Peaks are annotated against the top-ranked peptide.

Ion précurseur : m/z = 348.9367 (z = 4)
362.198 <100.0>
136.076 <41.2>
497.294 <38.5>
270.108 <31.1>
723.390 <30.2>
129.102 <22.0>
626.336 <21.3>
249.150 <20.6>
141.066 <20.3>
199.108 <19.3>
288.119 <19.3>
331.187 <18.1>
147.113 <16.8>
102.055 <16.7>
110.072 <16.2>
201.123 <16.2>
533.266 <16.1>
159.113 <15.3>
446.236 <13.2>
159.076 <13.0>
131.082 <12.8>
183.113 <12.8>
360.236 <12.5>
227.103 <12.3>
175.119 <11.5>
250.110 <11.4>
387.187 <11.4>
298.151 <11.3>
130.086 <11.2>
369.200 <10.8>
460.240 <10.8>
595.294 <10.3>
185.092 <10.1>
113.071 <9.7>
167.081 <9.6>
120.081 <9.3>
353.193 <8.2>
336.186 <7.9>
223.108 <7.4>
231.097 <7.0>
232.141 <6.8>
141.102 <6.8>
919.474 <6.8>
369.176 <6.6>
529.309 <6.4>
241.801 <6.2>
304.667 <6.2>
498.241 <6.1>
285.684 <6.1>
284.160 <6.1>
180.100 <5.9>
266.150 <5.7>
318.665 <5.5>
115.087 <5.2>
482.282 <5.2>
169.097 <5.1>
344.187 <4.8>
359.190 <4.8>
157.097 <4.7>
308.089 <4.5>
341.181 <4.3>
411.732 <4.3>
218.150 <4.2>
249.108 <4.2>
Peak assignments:
mz,ion
147.11,y1 +K
360.24,y3 +GR
497.29,y4 +H
249.15,y4++
626.34,y5 +E
723.39,y6 +P
362.20,y6++
241.80,y6+++
411.73,y7++ +V
336.19,y9+++ +PS
159.08,b2 +GT
288.12,b3 +E
387.19,b4 +V
129.10,y1-H2O
130.09,y1-NH3
304.67,y5-H2O++
353.19,y6-H2O++
141.07,b2-H2O
270.11,b3-H2O
369.18,b4-H2O
131.08,a2
359.19,a4
157.10,PS-CO internal
167.08,PS-H2O internal
185.09,PS internal
199.11,PE-CO internal
227.10,PE internal
231.10,TE internal
266.15,VPS-H2O internal
284.16,VPS internal
102.06,Imm-E
110.07,Imm-H
Proposed peptides:
* GTEVPSVPEHGRK	confident, 99%
Modifications: none; Molecular formula: C59H97N19O20; Mass error: +1.4 ppm; Bond coverage: 9 of 12; Residues the ladder does not order: G1-T2, P5-S6, G11-R12

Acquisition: Sample origin: Homo sapiens. The sample: material: blood plasma; clinical group: obesity; extract: undepleted plasma digest. Fragmentation technique: HCD.